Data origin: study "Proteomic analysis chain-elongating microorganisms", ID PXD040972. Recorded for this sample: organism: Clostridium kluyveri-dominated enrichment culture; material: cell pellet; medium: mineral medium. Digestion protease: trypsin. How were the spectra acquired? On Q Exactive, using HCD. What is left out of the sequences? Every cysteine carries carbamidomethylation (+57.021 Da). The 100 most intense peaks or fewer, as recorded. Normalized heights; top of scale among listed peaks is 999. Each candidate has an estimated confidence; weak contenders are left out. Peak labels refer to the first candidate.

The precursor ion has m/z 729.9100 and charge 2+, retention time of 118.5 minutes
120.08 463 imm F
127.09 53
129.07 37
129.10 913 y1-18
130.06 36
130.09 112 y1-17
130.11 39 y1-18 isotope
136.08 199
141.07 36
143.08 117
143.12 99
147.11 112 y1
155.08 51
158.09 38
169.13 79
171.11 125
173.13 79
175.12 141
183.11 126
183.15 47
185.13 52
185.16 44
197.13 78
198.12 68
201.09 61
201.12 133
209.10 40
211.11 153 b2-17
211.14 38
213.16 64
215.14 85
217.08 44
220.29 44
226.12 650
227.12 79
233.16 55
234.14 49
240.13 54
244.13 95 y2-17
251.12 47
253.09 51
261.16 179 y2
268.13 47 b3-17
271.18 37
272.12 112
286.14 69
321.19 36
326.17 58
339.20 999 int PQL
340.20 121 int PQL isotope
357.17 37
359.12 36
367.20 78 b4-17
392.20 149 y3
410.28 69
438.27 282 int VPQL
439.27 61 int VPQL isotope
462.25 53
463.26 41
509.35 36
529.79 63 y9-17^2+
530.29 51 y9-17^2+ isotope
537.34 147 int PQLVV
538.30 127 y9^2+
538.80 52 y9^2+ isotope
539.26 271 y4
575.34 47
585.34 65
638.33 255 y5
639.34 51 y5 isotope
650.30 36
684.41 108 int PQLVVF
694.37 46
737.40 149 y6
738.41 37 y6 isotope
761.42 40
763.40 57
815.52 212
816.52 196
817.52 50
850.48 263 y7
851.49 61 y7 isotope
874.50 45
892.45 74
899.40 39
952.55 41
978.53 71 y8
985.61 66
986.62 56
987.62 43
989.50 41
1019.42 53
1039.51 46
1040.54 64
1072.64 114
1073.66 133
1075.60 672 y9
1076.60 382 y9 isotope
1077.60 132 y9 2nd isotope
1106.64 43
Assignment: QVGVPQLVVFMNK
Estimated confidence: almost certain
Error: -0.7 ppm; Cleavages seen: 9 of 12; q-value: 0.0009; Residues the ladder does not order: Q1-V4